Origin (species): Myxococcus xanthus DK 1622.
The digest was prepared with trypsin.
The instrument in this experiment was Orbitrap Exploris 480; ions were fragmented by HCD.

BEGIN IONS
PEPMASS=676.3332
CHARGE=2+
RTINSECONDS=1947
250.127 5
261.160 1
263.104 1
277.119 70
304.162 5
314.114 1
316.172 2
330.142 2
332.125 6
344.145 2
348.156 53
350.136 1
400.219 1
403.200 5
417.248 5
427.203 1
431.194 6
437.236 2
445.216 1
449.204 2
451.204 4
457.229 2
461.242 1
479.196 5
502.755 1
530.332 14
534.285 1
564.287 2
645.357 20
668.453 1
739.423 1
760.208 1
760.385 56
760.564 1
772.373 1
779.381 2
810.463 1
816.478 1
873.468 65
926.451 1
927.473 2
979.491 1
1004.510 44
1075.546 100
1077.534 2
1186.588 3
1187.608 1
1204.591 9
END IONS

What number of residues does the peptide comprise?
Residue count: 11.

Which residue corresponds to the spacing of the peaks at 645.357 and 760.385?
The peaks are 115.028 apart, matching aspartate (D) with residue mass 115.027.

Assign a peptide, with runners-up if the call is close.
FEAMIDDLIER
Match probability: 0.99

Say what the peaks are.
277.12 is b2 | 304.16 is y2 | 314.11 is int EAM-H2O | 316.17 is int AMI | 330.14 is b3-H2O | 332.13 is int EAM | 344.15 is int IDD | 348.16 is b3 | 400.22 is y3-NH3 | 417.25 is y3 | 431.19 is int AMID | 437.24 is y7++ | 451.20 is a4 | 457.23 is int IDDL | 479.20 is b4 | 502.76 is y8++ | 530.33 is y4 | 645.36 is y5 | 760.39 is y6 | 873.47 is y7 | 1004.51 is y8 | 1075.55 is y9 | 1186.59 is y10-H2O | 1204.59 is y10